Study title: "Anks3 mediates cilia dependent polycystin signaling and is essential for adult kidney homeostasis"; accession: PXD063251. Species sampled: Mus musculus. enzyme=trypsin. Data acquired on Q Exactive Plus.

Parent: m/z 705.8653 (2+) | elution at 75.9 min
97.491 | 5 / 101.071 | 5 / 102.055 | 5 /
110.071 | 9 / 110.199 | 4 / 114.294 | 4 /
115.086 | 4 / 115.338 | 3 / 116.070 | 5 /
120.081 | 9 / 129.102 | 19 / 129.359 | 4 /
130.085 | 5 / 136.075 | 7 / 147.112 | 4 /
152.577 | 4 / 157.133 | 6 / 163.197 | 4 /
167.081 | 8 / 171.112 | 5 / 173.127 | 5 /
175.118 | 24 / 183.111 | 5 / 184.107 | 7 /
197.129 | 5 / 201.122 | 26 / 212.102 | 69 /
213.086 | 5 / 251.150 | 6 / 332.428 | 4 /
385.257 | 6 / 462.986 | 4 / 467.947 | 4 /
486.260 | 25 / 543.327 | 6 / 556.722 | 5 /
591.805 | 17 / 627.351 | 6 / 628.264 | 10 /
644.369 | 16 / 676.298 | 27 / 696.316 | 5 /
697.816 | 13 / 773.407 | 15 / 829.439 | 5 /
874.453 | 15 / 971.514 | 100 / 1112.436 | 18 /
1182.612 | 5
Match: DIPNPTETSAPLR 99%
PTMs: none; Chemical formula: C60H99N17O22; Calculated mass: 1409.7151 Da; Explained intensity: 59%; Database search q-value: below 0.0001; Precursor neutral mass: 1409.716 Da
Annotation: [(102.055, "imm(E)"), (175.118, "y1"), (184.107, "PN-CO internal"), (201.122, "a2"), (212.102, "PN internal"), (385.257, "y3"), (486.260, "y9^2"), (543.327, "y5"), (591.805, "y11^2"), (627.351, "y6-NH3"), (644.369, "y6"), (773.407, "y7"), (874.453, "y8"), (971.514, "y9"), (1182.612, "y11")]